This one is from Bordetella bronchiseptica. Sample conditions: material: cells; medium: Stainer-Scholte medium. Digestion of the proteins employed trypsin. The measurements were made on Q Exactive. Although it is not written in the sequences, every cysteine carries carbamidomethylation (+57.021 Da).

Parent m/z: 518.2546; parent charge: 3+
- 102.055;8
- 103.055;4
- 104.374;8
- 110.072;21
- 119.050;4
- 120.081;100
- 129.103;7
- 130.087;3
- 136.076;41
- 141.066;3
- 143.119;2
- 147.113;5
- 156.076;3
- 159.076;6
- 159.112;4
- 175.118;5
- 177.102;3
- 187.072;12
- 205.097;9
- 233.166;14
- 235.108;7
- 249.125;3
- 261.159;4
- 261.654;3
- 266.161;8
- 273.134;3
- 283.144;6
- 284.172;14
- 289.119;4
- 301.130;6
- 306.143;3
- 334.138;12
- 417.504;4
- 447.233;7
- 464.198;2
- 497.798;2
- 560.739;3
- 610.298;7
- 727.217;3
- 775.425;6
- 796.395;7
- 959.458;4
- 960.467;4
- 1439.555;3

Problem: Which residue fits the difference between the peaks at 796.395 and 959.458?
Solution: The separation is 163.063, consistent with tyrosine (Y) at residue mass 163.063.

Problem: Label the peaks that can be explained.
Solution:
imm E	102.055
imm H	110.072
imm F	120.081
y1-H2O	129.103
y1-NH3	130.087
imm Y	136.076
y1	147.113
int. GE-CO	159.076
int. FG-CO	177.102
int. GE	187.072
int. FG	205.097
a2	233.166
b2	261.159
y2-H2O	266.161
int. YH-CO	273.134
y2	284.172
int. YH	301.130
int. FGE	334.138
b4	447.233
y4	610.298
y6	796.395
y7	959.458
y7 13C	960.467

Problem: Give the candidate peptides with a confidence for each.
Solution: IFGEFYSVYYHK (secure, 99%)

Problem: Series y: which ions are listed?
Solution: y1, y2, y4, y6 and y7.

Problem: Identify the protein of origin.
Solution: 3-beta hydroxysteroid dehydrogenase/isomerase family protein (L490_4997, A0ABR4RFC8), residues 162 to 173.

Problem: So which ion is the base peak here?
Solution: You are looking at imm F at m/z 120.081, which corresponds to the immonium ion of phenylalanine.

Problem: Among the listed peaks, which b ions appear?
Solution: b2 and b4.